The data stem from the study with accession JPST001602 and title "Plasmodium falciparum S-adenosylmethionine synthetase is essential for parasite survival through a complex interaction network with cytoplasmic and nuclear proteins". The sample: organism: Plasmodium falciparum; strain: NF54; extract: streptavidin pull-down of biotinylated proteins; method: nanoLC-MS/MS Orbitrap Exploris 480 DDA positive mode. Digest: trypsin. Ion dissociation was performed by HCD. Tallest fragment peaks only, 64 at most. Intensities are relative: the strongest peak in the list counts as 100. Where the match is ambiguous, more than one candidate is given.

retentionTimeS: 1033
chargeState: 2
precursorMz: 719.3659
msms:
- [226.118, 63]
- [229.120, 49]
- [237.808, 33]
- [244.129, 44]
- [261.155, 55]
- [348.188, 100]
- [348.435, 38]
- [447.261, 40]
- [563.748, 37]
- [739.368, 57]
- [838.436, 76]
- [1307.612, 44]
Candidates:
1. IDENKVEYVSNK | 0.99
Elemental formula: C62H100N16O23
Calculated mass: 1436.7147 Da
Precursor error: +1.8 ppm
Intensity explained: 73%
Backbone bonds with an ion: 6 of 11
Neutral mass: 1436.717 Da
Order not fixed by the main ion series: I1-D2, E3-K5, E7-Y8, N11-K12
Identified fragments: 348.188 [y3]; 838.436 [y7]; 739.368 [y6]; 261.155 [y2]; 229.120 [b2]; 244.129 [y2-NH3]; 1307.612 [y11-NH3]; 447.261 [y4]